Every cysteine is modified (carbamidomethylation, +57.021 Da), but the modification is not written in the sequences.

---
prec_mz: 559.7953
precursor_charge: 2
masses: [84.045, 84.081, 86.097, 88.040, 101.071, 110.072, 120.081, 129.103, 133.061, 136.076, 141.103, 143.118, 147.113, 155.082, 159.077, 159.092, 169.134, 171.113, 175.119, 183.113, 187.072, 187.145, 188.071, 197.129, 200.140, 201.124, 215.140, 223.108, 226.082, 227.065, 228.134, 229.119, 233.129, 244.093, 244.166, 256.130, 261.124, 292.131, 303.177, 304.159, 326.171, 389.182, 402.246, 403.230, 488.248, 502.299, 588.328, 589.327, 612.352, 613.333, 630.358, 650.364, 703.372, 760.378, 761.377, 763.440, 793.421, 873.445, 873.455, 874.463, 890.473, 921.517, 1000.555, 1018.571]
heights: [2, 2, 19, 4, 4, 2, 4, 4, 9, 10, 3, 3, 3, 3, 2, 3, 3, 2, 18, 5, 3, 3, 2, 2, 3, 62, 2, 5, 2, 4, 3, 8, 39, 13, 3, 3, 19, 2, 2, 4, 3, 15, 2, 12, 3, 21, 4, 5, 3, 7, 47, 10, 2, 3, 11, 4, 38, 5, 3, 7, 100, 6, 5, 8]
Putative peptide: DLPYQVVER
Reliability: 0.99
PTMs: none | Error: -0.6 ppm | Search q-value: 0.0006 | Source protein: UDP-glucose 4-epimerase (SMACR_01166, A0A8S8ZHJ5) | Protein's organism: Sordaria macrospora
Labelled peaks: 84.045 is immonium E-H2O, 86.097 is immonium L/I, 88.040 is a1, 101.071 is immonium Q, 136.076 is immonium Y, 175.119 is y1, 200.140 is internal QV-CO, 201.124 is a2, 228.134 is internal QV, 229.119 is b2, 233.129 is internal PY-CO, 261.124 is internal PY, 292.131 is internal YQ, 304.159 is y2, 326.171 is b3, 389.182 is internal PYQ, 403.230 is y3, 488.248 is internal PYQV, 502.299 is y4, 612.352 is y5-H2O, 613.333 is y5-NH3, 630.358 is y5, 793.421 is y6, 873.445 is y7-NH3, 890.473 is y7

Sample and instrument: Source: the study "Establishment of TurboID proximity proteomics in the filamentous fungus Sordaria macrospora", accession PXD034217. The biological material was derived from Sordaria macrospora. Sample conditions: material: mycelium; medium: Sordaria Westergaard's medium with 50 nM biotin and 40 mg/L arginine; time: 4 days growth; treatment: biotin boost 10 µM, 30 min; extract: biotin affinity purification (Strep-Tactin). Enzyme used for proteolysis: trypsin. The experiment used Q Exactive HF as its mass spectrometer. The peak lists were processed by MaxQuant, which moves fragments of known charge to their 1+ m/z.